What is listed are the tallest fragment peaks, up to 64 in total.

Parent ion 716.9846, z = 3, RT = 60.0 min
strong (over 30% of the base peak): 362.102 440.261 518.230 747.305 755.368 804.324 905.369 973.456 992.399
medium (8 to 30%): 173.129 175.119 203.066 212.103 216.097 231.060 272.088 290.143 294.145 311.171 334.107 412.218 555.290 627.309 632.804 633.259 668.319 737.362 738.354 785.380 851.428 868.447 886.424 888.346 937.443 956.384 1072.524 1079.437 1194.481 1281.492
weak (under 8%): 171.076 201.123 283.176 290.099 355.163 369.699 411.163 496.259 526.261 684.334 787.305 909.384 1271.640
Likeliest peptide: NPVTNTAGLSDSSTGNDNNDR
Estimated confidence: near certain, 99%
PTMs: none; Molecular formula: C82H133N29O39; Monoisotopic mass: 2147.9315 Da; Precursor error: +0.2 ppm; Bond coverage: 16 of 20; Measured neutral mass: 2147.932 Da
Assigned peaks:
VT-CO internal	173.13
y1	175.12
VT internal	201.12
SD internal	203.07
b2	212.10
TN internal	216.10
SDS-H2O internal	272.09
a3	283.18
SDS internal	290.10
y2	290.14
b3-NH3	294.15
b3	311.17
b4	412.22
y4	518.23
b5	526.26
b6	627.31
y5	633.26
b8-H2O	737.36
y6	747.31
b8	755.37
y7	804.32
b9-NH3	851.43
b9	868.45
y8-NH3	888.35
y8	905.37
y9	992.40
y10	1079.44
y12	1281.49

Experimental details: Source species: Arabidopsis thaliana. Conditions of this sample: material: seedlings; time: 8 days growth, 6 h biotin labelling; medium: liquid medium; extract: streptavidin-purified biotinylated proteins, on-bead trypsin digest. Proteolysis: trypsin. Instrument | Q Exactive Plus.